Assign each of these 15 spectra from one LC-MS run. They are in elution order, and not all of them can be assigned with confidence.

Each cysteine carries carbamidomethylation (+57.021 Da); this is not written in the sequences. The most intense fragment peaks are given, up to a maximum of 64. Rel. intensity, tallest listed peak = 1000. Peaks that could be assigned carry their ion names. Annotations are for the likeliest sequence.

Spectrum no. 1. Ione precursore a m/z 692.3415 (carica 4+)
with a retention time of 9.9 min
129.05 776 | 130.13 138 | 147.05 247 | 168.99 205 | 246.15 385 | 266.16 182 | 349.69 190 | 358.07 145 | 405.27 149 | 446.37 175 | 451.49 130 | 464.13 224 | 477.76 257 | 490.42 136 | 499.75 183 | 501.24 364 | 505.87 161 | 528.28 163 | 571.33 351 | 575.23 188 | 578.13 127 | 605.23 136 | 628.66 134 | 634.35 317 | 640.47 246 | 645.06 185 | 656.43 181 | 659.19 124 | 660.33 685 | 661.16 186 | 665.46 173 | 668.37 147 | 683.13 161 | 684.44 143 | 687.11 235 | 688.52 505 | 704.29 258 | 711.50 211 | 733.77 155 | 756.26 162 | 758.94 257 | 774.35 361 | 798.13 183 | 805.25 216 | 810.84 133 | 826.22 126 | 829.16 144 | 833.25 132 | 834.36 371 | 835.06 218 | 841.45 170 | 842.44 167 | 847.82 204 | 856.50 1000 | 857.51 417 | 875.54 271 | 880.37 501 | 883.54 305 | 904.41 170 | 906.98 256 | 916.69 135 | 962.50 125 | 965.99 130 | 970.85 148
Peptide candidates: unidentified

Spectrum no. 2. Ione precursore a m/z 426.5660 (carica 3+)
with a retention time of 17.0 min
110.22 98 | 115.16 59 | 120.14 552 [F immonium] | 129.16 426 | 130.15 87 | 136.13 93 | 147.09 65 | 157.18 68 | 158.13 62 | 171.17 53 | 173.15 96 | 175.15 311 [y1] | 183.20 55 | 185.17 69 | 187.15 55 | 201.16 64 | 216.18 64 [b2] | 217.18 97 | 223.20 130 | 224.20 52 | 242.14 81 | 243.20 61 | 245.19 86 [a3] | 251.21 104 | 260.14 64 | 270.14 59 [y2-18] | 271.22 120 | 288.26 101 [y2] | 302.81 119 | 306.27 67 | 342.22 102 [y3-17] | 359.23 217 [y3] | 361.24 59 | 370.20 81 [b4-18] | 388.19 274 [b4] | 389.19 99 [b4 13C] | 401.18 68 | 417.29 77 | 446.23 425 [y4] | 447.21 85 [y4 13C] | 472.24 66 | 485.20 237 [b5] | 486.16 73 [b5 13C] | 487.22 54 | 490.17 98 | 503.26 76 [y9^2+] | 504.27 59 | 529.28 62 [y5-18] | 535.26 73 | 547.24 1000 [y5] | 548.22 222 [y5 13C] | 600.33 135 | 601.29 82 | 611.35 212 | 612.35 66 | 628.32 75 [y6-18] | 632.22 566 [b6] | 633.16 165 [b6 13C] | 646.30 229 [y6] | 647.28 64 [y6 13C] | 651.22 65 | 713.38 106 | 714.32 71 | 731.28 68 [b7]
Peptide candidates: {"SKGDPFVTSALR": "99%"}
Formula: C56H92N16O18
Calculated monoisotopic mass: 1276.6776 Da
From protein: Integrator complex subunit 3 (IntS3, Q7PLS8)
Protein's organism: Drosophila melanogaster

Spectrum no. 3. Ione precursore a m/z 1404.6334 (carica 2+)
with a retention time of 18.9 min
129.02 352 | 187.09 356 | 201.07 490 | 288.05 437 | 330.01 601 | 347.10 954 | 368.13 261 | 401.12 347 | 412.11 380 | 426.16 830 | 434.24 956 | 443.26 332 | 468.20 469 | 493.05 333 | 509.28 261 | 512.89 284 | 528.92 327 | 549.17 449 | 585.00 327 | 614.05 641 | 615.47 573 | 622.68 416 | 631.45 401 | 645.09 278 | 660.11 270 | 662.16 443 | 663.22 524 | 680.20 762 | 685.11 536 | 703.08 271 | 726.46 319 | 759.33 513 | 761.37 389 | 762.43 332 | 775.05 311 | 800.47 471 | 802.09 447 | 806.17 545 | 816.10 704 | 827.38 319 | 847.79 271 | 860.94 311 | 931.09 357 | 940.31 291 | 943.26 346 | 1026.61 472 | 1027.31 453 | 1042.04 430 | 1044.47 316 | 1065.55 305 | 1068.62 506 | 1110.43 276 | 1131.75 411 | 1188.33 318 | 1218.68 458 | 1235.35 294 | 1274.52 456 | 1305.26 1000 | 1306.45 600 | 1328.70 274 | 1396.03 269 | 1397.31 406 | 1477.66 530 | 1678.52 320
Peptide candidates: unidentified

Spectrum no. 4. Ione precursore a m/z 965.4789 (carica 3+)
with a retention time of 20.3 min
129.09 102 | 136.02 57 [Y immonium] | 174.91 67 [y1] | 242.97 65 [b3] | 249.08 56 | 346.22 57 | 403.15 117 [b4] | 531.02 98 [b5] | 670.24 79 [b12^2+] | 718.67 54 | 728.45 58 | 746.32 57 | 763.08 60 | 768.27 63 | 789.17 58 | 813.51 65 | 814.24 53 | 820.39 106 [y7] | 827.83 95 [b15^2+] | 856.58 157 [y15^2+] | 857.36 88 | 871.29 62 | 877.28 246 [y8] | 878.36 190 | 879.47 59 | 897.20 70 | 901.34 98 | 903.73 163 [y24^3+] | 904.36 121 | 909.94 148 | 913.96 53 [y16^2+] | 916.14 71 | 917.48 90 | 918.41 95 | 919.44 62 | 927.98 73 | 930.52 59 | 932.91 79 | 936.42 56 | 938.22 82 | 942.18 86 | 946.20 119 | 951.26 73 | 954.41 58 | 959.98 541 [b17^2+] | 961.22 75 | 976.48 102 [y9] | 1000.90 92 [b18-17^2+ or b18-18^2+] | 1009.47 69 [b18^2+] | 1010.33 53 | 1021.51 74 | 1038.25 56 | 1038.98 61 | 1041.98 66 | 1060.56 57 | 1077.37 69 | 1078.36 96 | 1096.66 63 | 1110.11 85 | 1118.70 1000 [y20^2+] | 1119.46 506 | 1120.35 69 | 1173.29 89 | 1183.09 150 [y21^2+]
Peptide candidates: {"ANGCQKPVNVDRDSLYTVGPAYSLNR": "99%"}
Formula: C123H196N38O41S
Calculated monoisotopic mass: 2893.4141 Da
From protein: RE01730p (Swim, Q7JWQ7)
Protein's organism: Drosophila melanogaster

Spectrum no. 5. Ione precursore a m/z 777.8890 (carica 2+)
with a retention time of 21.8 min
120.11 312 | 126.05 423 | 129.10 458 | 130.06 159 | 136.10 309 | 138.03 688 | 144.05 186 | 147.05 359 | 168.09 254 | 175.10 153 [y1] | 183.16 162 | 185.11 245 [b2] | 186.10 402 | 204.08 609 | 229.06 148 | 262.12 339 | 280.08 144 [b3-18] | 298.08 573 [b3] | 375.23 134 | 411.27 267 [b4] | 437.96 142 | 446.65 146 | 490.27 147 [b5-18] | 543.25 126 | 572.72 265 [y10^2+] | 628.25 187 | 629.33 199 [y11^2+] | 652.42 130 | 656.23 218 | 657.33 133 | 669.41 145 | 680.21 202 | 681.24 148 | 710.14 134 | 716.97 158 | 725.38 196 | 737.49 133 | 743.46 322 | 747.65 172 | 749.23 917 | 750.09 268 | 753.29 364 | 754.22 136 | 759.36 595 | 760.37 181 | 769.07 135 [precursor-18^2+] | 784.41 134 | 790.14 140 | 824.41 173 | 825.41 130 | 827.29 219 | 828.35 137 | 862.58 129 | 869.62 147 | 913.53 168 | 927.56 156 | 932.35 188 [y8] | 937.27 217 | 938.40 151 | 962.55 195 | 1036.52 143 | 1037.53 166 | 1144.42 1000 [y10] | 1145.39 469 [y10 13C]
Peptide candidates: {"SPILPDLQCNNAGR": "60%"}

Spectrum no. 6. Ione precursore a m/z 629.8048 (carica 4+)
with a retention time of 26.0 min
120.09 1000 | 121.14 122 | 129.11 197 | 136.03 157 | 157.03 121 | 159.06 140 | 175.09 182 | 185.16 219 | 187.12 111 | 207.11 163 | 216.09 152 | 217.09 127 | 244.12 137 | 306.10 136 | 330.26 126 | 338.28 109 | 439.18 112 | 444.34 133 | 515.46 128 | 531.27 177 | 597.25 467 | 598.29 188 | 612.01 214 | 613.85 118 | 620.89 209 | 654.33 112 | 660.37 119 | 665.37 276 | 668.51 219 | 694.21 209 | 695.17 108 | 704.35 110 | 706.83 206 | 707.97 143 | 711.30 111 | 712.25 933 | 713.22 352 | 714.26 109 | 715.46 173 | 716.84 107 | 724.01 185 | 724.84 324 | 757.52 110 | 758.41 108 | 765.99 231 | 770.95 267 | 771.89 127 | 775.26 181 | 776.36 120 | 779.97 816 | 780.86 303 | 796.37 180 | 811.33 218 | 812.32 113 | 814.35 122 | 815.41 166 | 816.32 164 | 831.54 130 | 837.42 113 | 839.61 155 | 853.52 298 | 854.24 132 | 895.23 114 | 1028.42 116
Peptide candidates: no confident match

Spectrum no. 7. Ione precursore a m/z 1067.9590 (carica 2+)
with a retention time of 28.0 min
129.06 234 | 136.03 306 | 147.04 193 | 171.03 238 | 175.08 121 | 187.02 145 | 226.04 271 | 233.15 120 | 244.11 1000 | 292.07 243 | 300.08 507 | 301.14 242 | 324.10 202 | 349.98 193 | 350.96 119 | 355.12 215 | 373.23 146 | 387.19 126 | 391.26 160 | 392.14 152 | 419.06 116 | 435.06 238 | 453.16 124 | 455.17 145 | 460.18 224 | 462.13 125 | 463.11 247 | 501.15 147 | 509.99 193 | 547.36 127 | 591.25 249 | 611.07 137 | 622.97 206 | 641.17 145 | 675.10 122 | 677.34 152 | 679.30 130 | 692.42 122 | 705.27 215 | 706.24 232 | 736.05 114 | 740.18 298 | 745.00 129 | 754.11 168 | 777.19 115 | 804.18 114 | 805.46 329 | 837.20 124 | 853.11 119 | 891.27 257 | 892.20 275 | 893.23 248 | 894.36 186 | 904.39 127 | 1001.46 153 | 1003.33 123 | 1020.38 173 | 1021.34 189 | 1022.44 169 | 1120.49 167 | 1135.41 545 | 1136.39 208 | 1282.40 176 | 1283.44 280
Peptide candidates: unknown

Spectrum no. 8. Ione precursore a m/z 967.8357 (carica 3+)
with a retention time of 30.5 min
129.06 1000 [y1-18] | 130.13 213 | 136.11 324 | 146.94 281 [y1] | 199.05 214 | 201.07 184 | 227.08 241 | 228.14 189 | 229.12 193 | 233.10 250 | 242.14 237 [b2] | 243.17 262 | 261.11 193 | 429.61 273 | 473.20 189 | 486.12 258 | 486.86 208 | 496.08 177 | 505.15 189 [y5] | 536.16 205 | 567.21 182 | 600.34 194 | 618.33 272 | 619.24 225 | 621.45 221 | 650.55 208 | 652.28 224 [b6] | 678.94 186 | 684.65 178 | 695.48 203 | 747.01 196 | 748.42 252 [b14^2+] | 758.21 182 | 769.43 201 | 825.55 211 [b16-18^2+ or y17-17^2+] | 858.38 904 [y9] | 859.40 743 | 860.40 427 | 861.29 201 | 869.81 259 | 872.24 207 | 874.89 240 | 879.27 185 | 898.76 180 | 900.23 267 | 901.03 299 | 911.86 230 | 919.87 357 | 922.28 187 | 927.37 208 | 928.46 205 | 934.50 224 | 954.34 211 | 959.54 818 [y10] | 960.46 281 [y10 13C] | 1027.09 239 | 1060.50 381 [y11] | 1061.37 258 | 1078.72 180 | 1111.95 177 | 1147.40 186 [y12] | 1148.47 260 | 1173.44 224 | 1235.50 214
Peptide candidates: {"LKPELAQAALEAMEATSSTTPAANSLASK": "99%"}
Formula: C123H209N33O45S
Calculated monoisotopic mass: 2900.4801 Da
From protein: Ribosomal RNA-processing protein 8 (CG7137, Q7K2B0)
Protein's organism: Drosophila melanogaster

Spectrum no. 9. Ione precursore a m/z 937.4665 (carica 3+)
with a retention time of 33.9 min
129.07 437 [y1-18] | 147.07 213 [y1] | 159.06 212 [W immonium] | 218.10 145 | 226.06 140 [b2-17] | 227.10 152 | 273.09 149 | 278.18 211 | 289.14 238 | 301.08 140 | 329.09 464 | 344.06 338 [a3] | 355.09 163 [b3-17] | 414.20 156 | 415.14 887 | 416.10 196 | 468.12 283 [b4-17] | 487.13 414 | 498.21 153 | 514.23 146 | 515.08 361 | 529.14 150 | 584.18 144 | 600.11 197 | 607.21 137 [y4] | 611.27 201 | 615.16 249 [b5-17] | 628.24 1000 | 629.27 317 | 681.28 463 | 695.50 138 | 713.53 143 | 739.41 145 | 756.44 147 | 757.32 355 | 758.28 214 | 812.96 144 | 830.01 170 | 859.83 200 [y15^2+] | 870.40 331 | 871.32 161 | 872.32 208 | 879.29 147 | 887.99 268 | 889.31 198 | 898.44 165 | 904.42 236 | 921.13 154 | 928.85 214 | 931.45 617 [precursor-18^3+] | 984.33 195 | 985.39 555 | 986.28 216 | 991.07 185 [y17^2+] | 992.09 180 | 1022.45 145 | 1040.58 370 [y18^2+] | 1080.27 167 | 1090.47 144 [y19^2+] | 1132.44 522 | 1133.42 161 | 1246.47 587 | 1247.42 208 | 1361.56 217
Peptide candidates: {"QNELM[Oxidation]VVFDSLKPTLSSGIQCWNK": "90%"}
Formula: C123H196N32O39S2
Calculated monoisotopic mass: 2809.3779 Da
From protein: Telomere-associated protein RIF1 (Rif1, Q9XZ34)
Protein's organism: Drosophila melanogaster

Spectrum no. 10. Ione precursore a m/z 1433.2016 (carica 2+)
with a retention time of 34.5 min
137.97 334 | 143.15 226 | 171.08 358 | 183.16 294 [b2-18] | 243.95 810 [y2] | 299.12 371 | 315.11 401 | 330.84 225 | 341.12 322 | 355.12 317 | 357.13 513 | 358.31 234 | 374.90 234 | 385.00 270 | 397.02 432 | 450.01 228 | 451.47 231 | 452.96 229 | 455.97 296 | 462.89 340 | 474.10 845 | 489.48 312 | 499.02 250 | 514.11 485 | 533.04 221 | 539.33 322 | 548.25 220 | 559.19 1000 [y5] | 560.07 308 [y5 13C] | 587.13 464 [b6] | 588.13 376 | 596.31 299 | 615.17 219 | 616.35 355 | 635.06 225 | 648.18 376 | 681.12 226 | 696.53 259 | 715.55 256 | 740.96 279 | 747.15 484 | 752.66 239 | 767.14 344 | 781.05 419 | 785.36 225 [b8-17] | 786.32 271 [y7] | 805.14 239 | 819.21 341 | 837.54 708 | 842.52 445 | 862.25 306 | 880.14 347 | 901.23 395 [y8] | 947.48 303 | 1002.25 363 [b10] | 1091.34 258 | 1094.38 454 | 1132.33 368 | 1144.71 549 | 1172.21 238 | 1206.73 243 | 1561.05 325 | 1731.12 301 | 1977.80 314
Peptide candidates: {"ISESAVQSISAEFNSTSLLDNIADEPK": "90%"}
Formula: C122H197N31O48
Calculated monoisotopic mass: 2864.3927 Da
From protein: Protein split ends (spen, Q8SX83)
Protein's organism: Drosophila melanogaster

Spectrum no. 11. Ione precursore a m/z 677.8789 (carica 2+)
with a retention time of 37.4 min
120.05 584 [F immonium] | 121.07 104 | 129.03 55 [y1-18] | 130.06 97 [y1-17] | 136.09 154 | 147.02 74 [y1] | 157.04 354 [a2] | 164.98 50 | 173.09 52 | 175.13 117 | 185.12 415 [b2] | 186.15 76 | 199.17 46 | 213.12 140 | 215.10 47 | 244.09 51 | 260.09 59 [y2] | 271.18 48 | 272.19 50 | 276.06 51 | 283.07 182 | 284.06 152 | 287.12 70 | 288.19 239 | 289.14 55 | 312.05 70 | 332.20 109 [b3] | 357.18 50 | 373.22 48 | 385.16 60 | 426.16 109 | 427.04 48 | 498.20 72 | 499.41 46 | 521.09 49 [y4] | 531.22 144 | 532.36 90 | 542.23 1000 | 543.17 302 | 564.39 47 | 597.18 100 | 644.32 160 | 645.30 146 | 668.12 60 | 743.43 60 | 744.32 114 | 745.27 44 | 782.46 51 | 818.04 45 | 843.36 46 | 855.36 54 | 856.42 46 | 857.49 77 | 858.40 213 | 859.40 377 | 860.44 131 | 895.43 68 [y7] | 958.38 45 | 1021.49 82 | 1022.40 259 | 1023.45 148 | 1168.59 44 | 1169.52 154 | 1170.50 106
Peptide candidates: {"ALFQNLFNFLK": "85%"}
Formula: C67H99N15O15
Calculated monoisotopic mass: 1353.7445 Da
From protein: Transcription-associated protein 1 (Nipped-A, Q8I8U7)
Protein's organism: Drosophila melanogaster

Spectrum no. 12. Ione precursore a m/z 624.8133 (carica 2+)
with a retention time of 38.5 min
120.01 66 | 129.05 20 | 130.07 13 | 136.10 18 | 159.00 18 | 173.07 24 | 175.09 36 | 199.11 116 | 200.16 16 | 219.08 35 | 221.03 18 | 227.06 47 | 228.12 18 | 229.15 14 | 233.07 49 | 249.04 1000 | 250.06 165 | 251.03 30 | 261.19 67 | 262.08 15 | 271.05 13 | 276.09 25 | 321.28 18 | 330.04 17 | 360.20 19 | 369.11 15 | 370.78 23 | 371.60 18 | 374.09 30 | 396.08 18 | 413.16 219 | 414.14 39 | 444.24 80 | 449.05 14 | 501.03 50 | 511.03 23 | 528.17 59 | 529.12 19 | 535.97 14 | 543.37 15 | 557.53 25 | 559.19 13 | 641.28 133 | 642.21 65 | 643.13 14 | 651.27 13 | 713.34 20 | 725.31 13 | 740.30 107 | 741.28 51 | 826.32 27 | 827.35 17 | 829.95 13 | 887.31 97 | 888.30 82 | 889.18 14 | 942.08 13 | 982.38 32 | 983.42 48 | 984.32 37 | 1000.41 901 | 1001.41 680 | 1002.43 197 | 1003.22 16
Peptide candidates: unidentified

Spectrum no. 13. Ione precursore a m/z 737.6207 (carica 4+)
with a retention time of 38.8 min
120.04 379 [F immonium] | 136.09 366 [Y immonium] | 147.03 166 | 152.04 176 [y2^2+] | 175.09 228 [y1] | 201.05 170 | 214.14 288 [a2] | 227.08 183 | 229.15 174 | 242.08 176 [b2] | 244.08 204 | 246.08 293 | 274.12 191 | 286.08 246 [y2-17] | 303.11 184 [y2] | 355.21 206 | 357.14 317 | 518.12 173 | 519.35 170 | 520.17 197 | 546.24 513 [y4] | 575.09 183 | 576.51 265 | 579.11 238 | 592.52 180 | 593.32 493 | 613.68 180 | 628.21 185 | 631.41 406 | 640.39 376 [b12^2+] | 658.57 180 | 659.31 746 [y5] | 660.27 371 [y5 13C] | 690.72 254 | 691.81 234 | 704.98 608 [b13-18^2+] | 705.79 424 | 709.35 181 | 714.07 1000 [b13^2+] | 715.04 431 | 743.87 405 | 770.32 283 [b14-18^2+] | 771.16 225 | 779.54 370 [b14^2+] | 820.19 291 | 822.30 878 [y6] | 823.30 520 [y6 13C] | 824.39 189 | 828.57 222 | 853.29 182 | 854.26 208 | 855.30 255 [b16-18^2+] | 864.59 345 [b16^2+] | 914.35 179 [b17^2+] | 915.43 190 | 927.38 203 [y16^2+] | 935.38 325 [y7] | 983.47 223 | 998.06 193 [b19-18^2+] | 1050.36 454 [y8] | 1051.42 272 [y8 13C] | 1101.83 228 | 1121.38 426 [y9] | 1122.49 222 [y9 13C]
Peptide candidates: {"QLPM[Oxidation]VGPHFAANFMVAVADLYLNEQR": "80%", "QLPMVGPHFAANFM[Oxidation]VAVADLYLNEQR": "20%"}
From protein: Integrator complex subunit 15 (IntS15, Q9VPF9)
Protein's organism: Drosophila melanogaster

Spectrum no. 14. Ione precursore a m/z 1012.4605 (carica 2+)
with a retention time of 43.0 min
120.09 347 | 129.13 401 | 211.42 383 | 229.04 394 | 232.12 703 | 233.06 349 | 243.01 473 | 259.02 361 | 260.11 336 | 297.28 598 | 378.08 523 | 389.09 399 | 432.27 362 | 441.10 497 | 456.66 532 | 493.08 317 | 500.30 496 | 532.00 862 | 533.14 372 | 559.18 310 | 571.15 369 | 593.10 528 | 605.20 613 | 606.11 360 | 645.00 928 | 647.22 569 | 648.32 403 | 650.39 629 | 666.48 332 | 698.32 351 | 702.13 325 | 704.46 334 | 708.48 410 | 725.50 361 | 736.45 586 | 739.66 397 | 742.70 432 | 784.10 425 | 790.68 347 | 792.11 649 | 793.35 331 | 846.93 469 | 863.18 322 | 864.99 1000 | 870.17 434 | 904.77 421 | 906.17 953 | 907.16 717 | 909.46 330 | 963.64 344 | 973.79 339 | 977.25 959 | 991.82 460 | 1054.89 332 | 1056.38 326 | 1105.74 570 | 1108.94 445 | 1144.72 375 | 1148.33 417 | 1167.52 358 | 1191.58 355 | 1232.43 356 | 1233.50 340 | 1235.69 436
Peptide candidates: unidentified

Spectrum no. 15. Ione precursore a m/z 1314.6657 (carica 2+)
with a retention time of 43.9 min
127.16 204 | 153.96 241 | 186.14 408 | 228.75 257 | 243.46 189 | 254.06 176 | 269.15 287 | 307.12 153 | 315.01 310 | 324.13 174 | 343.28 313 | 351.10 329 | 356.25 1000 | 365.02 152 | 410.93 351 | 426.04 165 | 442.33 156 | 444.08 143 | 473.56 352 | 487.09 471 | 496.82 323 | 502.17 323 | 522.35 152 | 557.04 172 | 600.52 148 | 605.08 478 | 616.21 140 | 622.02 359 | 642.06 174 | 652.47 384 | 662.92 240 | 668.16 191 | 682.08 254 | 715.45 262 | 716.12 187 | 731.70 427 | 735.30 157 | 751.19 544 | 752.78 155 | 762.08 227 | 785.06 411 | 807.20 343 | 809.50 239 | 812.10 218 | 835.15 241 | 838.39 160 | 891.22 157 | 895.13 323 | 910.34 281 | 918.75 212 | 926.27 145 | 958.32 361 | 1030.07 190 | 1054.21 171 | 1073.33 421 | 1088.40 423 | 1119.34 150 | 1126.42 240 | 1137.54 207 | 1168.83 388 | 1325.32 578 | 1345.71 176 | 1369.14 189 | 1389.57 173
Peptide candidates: unassigned

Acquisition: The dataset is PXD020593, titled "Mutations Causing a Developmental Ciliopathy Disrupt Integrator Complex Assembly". The study covers Drosophila melanogaster and Homo sapiens. Proteins were digested with trypsin. Spectra from Orbitrap Fusion. Fragment m/z values are accurate only to about 0.5.